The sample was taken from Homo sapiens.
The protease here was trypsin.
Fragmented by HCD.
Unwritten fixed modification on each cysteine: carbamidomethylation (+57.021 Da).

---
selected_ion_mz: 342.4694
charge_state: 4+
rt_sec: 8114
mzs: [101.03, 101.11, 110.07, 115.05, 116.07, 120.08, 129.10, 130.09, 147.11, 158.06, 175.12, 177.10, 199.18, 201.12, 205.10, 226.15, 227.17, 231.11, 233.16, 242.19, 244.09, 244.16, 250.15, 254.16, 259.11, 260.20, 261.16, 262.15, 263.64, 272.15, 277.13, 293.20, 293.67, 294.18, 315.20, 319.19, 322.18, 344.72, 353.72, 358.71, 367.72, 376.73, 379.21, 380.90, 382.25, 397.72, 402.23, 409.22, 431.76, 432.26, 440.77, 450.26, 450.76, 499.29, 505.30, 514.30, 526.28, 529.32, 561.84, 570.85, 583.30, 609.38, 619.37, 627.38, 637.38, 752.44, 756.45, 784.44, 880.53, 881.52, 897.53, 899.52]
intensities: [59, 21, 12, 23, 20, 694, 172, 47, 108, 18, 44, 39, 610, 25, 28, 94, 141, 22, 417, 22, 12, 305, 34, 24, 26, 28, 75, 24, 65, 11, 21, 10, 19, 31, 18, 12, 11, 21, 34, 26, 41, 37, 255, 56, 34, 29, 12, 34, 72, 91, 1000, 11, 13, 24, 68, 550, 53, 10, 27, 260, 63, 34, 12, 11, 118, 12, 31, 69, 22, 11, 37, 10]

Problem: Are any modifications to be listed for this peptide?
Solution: No, none.

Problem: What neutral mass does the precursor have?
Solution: The calculation (m/z − 1.00728) × 4 returns 1365.848 Da.

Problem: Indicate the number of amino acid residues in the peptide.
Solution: The peptide has 12 residues.

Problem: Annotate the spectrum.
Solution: 147.11 (y1+) | 244.16 (y2+) | 315.20 (y3+) | 402.23 (y4+) | 499.29 (y5+) | 250.15 (y5++) | 627.38 (y6+) | 880.53 (y8+) | 440.77 (y8++) | 294.18 (y8+++) | 514.30 (y9++) | 570.85 (y10++) | 380.90 (y10+++) | 227.17 (b2+) | 129.10 (y1-H2O+) | 130.09 (y1-NH3+) | 226.15 (y2-H2O+) | 431.76 (y8-H2O++) | 432.26 (y8-NH3++) | 505.30 (y9-H2O++) | 561.84 (y10-H2O++) | 199.18 (a2+) | 233.16 (int(LF-CO)) | 254.16 (int(PR)) | 261.16 (int(LF)) | 382.25 (int(PRK)) | 529.32 (int(FPRK)) | 637.38 (int(PRKPSA)) | 101.11 (K immonium) | 120.08 (F immonium)

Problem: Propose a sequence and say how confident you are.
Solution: LILFPRKPSAPK [confident, 99%]

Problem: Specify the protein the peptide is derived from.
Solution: Large ribosomal subunit protein eL13 (RPL13, P26373), residues 124 to 135.

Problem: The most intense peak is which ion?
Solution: That peak, m/z 440.77, is y8++: the last 8 residues (PRKPSAPK), charge 2+.

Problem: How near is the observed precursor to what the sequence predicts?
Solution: Compared with the calculated m/z (342.4697), the error amounts to -0.8 ppm.